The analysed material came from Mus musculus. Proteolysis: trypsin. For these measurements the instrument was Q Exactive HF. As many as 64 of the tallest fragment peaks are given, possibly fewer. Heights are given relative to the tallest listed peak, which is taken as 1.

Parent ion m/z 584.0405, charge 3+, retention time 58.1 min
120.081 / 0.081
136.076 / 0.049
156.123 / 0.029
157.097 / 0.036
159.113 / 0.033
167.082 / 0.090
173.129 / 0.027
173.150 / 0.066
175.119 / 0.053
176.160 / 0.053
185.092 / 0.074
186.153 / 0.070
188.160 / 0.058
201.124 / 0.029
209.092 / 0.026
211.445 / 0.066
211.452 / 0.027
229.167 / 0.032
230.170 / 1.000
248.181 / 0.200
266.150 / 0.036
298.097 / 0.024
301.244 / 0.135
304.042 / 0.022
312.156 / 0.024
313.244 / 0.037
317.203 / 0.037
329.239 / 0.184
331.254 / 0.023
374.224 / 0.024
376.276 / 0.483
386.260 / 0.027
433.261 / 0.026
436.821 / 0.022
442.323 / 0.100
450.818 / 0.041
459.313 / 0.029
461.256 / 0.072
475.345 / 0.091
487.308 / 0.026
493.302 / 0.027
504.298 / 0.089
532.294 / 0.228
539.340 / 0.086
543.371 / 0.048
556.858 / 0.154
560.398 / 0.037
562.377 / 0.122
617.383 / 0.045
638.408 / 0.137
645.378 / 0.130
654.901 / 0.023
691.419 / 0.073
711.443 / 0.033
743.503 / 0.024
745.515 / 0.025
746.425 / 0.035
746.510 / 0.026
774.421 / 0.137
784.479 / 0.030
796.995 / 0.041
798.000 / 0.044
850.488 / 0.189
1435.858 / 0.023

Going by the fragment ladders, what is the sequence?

Neutral precursor mass: 1749.100 Da, from m/z 584.0405 at charge 3+.

y ladder, starting at 19.018 for water plus a proton, read from the C-terminus:
y1 376.276: +357.258 = K(+229.16)
y2 539.340: +163.064 = Y
y3 638.408: +99.068 = V
y5 850.488: +212.080 = maybe D + P; order not shown
Whole peptide (MH+) minus the last y ion: 899.62 = a gap, left open

b-ion ladder, read starting at the N-terminus, from a single proton (1.007):
b1 329.239: +328.232 = V with the terminal +229.16
b2 442.323: +113.084 = L/I
b3 543.371: +101.048 = T

Joining the ladders at b 543.371 and y 850.488: 357.26 = K(+229.16)

Partial sequence: [TMT6plex]-VLTK[TMT6plex](212.080 Da)VYK[TMT6plex]. Read L as L or I.

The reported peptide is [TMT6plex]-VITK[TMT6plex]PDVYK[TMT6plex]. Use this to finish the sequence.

212.080: PD, 212.080 by calculation
Calculated mass 1749.101 Da; observed 1749.100 Da.

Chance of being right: 0.99
Annotated peaks: 376.28 [y1 +K[TMT6plex]], 539.34 [y2 +Y], 638.41 [y3 +V], 850.49 [y5 +PD], 654.90 [y7 2+ +TK[TMT6plex]], 711.44 [y8 2+ +I], 329.24 [b1 +[TMT6plex]-V], 442.32 [b2 +I], 543.37 [b3 +T], 450.82 [b4 2+ +K[TMT6plex]], 556.86 [b6 2+ +PD], 301.24 [a1], 312.16 [internal PDV], 136.08 [Imm-Y], 230.17 [cleaved tag]